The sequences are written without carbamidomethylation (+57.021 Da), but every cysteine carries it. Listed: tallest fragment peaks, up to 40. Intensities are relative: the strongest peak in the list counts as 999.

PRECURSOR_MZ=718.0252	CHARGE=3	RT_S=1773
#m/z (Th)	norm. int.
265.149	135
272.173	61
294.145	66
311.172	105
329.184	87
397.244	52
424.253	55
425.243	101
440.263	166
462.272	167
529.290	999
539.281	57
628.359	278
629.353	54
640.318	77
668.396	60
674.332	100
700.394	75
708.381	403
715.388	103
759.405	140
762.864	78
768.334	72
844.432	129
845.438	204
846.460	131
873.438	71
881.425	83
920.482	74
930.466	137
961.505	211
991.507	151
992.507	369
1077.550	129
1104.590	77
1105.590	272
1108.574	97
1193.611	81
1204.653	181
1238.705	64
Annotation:
529.290,y4
265.149,y4++
628.359,y5
759.405,y6
873.438,y7
930.466,y8
462.272,b4
961.505,b9
1108.574,b10
640.318,b12++
762.864,b14++
Assignment: KGIYPTSVDFNGNMVPAWR
Estimated confidence: 0.99
PTMs: none; Molecular formula: C98H146N26O27S; Precursor mass error: -1.6 ppm; Bond coverage: 8 of 18

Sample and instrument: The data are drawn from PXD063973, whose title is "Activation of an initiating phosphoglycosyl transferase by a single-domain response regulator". Sample: Myxococcus xanthus DK 1622. The sample: strain: DK1622 background; material: cells. Cleaved with trypsin. Instrument: Orbitrap Exploris 480; fragmentation: HCD.